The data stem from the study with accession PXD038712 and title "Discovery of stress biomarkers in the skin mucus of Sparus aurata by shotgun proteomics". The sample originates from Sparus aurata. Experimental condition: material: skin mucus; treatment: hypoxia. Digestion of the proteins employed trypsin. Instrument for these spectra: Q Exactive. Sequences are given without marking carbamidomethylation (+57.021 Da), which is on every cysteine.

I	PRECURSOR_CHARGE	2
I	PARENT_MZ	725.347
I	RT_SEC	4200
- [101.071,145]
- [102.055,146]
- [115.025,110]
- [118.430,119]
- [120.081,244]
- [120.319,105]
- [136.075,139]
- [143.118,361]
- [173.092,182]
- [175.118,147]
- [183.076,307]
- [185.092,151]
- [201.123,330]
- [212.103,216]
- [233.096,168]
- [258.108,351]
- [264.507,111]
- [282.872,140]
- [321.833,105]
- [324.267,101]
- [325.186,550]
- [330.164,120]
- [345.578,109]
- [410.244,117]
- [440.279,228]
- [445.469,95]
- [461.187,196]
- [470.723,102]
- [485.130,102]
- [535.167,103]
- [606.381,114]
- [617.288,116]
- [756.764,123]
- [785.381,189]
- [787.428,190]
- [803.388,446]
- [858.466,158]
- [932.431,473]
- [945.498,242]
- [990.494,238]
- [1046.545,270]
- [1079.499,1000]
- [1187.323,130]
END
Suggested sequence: EAGIFESVRPSEE [secure]
Modified residues: none; Elemental formula: C62H96N16O24; Calculated monoisotopic mass: 1448.6783 Da; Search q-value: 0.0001; From protein: Cytochrome c oxidase subunit 6C (COX6c1, A0A0F6MX81); Taxon: Sparus aurata; Measured neutral mass: 1448.679 Da; Order not shown by the fragments: E1-G3, S7-V8, P10-E13
Peak assignments: y4 = 461.187, y5 = 617.288, y7 = 803.388, y8 = 932.431, y9 = 1079.499, b3 = 258.108, y7-H2O = 785.381, b2-H2O = 183.076, a1 = 102.055, a2 = 173.092, PS internal = 185.092, immonium F = 120.081